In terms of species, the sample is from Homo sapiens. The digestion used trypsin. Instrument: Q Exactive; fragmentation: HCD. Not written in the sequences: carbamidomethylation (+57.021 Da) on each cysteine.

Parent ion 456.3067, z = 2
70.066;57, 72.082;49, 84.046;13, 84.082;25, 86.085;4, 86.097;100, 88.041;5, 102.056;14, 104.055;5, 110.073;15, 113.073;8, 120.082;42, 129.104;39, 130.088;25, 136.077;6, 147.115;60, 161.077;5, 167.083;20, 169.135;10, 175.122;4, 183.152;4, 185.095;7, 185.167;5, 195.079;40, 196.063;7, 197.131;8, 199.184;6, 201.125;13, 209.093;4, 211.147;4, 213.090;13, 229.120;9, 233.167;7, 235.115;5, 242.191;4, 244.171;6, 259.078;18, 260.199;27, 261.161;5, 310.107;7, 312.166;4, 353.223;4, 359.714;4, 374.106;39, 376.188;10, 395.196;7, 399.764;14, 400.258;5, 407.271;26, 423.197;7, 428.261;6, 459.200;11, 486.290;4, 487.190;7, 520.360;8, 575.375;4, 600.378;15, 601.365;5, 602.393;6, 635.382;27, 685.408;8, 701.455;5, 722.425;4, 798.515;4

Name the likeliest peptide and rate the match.
LPVLQLTK (prob. 90%); else LPVLQTLK (prob. 5%)
The order of two neighbouring residues is in doubt.

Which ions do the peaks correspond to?
L/I immonium (86.097); y1 (147.115); P immonium (70.066); V immonium (72.082); y1-H2O (129.104); y1-NH3 (130.088); K-NH3 immonium (84.082); y7²⁺ (399.764); Q-NH3 immonium (84.046); y5 (602.393); y6 (701.455); a2 (183.152); y7 (798.515); b2 (211.147)

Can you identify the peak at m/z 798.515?
m/z 798.515 is due to y7, that is, the last 7 residues (PVLQLTK), charge 1+.

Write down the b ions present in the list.
b2.

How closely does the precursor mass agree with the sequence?
The deviation from the calculated m/z of 456.2999 is +15.0 ppm.

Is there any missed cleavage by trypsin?
Missed cleavages: none.